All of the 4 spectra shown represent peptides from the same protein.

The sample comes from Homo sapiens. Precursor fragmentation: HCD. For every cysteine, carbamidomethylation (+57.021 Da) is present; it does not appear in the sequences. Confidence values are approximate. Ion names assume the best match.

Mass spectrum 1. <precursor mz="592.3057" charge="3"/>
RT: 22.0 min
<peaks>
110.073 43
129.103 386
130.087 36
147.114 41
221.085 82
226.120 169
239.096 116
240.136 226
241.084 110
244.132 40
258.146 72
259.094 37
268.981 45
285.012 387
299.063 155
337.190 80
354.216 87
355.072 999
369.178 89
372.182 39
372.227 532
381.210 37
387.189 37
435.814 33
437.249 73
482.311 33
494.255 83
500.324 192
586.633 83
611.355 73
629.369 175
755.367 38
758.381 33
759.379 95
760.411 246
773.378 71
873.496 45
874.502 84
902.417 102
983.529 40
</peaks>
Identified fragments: 147.114 y1, 372.227 y3, 500.324 y4, 629.369 y5, 760.411 y6, 873.496 y7, 437.249 y7^2, 759.379 y12^2, 258.146 b2, 773.378 b6, 387.189 b6^2, 902.417 b7, 129.103 y1-18, 130.087 y1-17, 354.216 y3-18, 482.311 y4-18, 611.355 y5-18, 240.136 b2-18, 755.367 b6-18, 586.633 p-17^3, 226.120 internal-PQ, 241.084 internal-EE-18, 259.094 internal-EE, 372.182 internal-EEL
Rank 1: KEKEEEELMEKPQK (confidence 99%)

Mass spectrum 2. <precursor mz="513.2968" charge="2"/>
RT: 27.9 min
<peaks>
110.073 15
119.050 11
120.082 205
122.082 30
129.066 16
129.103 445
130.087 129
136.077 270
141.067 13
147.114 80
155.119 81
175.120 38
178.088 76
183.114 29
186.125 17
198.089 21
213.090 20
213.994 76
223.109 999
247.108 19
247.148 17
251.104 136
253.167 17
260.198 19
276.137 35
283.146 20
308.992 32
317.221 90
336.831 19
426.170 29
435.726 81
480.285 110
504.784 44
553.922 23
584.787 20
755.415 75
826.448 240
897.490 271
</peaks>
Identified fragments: 147.114 y1, 260.198 y2, 317.221 y3, 480.285 y4, 755.415 y6, 826.448 y7, 897.490 y8, 129.103 y1-18, 130.087 y1-17, 183.114 b2-17, 253.167 b3-18, 504.784 p-17^2, 276.137 internal-FQ, 120.082 F immonium, 136.077 Y immonium
Rank 1: KAAFQYGIK (confidence 99%)

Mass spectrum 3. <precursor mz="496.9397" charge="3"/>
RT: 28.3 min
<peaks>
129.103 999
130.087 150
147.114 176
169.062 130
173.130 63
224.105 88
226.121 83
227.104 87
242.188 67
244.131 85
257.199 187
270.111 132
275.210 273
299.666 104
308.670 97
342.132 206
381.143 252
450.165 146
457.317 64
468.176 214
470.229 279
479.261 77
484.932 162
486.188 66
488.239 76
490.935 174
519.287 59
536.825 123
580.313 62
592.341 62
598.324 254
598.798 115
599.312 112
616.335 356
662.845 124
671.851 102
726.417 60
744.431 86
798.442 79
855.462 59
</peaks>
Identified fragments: 147.114 y1, 275.210 y2, 616.335 y5, 308.670 y5^2, 744.431 y6, 536.825 y9^2, 671.851 b12^2, 129.103 y1-18, 130.087 y1-17, 257.199 y2-18, 598.324 y5-18, 599.312 y5-17, 299.666 y5-18^2, 726.417 y6-18, 592.341 y10-18^2, 169.062 b2-18, 270.111 b3-18, 486.188 b5-18, 855.462 b8-18, 598.798 b11-18^2, 662.845 b12-18^2, 490.935 p-18^3, 227.104 internal-PE, 242.188 internal-LK, 244.131 internal-DK, 342.132 internal-PED, 457.317 internal-SLKK, 470.229 internal-KPED
Rank 1: EGTESLKKPEDKK (confidence 99%)

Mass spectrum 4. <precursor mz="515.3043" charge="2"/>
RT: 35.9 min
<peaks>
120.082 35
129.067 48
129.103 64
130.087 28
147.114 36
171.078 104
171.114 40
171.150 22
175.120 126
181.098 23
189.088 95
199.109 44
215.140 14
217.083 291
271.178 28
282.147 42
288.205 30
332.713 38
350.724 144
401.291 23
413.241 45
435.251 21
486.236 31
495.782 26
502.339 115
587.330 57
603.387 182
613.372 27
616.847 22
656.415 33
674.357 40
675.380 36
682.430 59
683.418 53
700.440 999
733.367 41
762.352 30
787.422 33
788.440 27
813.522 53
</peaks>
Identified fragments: 175.120 y1, 288.205 y2, 401.291 y3, 502.339 y4, 603.387 y5, 700.440 y6, 350.724 y6^2, 813.522 y7, 217.083 b2, 271.178 y2-17, 682.430 y6-18, 683.418 y6-17, 189.088 a2, 171.114 internal-PT-28, 181.098 internal-PT-18, 199.109 internal-PT, 215.140 internal-TL, 413.241 internal-IPTT
Rank 1: TDIPTTLIR (confidence 99%)

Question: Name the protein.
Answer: Protein Red (IK, Q13123).

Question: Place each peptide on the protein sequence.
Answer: KEKEEEELMEKPQK (181-194), TDIPTTLIR (250-258), EGTESLKKPEDKK (421-433), KAAFQYGIK (501-509).

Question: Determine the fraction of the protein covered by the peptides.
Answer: The coverage comes to 45 of 557 residues, or 8%.